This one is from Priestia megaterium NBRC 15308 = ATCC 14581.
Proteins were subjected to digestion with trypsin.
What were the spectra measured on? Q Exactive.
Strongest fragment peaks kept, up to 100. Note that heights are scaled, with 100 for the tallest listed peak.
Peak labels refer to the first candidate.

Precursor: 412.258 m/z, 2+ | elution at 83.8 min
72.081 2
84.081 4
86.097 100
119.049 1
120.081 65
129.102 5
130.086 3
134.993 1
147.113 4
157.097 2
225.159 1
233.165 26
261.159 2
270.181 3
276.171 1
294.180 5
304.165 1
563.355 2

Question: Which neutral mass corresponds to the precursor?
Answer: The neutral mass is 822.501 Da, from (m/z − 1.00728) × 2.

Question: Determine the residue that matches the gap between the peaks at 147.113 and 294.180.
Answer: Peak-to-peak difference 147.067; matches phenylalanine (F), residue mass 147.068.

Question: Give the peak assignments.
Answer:
mz,ion
147.11,y1 +K
294.18,y2 +F
563.36,y5 +GVL
261.16,b2 +LF
129.10,y1-18
130.09,y1-17
276.17,y2-18
233.17,a2
157.10,internal-GV
270.18,internal-GVL
304.17,internal-FGV
72.08,V immonium
84.08,K-17 immonium
86.10,L/I immonium
120.08,F immonium

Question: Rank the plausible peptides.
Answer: {"LFGVLFK": "95%"}